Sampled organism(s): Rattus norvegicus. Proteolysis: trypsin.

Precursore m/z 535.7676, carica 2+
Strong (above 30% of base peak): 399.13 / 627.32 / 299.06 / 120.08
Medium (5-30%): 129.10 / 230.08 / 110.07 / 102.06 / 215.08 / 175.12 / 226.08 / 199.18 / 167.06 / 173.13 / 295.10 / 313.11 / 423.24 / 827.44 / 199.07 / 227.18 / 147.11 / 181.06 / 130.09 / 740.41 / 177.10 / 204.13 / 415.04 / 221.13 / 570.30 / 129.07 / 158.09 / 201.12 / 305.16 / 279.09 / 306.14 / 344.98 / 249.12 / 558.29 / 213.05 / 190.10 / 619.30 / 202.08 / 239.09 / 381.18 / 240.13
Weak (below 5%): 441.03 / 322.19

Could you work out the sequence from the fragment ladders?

The uncharged mass of the precursor at m/z 535.7676 (2+) is 1069.521 Da.

y ladder (C-terminus first), start = water + proton (19.018):
y1 175.12: +156.10 = R
y2 322.19: +147.07 = F
y3 423.24: +101.05 = T
y4 570.30: +147.06 = F
y5 627.32: +57.02 = G
y6 740.41: +113.09 = L/I
y7 827.44: +87.03 = S
Delta mass, final y ion to intact peptide (MH+): 243.09 = a gap (could be D + Q, or E + N, or G + W, in either order)

That gives [243.09]SLGFTFR; these steps do not settle the rest. L is written for L/I.

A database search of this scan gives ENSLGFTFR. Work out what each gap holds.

The gap of 243.09 is EN, calculated 243.086.
Whole peptide: calculated 1069.519 Da, measured 1069.521.

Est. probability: 99%
What each peak is: {"627.32": "y5", "120.08": "imm F", "102.06": "a1", "175.12": "y1", "226.08": "b2-H2O", "313.11": "b3-H2O", "423.24": "y3", "827.44": "y7", "740.41": "y6", "570.30": "y4", "158.09": "y1-NH3", "305.16": "y2-NH3", "306.14": "int(GFT)", "322.19": "y2"}